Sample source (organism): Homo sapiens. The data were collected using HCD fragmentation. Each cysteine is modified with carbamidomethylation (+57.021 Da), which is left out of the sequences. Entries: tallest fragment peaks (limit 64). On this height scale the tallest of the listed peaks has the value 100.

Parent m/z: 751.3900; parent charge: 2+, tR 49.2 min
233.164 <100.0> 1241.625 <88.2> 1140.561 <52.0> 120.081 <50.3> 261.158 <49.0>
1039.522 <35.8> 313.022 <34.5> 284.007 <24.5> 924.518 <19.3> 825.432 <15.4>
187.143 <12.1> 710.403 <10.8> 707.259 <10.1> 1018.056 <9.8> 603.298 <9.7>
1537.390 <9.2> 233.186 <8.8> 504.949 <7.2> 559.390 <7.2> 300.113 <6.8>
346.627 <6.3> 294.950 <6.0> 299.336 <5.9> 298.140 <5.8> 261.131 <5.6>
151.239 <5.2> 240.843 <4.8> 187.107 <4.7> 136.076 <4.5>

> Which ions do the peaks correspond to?
120.081 is immonium F, 136.076 is immonium Y, 233.164 is a2+, 261.158 is b2+, 710.403 is y6+, 825.432 is y7+, 1039.522 is y9+, 1140.561 is y10+, 1241.625 is y11+

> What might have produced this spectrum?
FLTTDVDSLSYLK, almost certain, 99%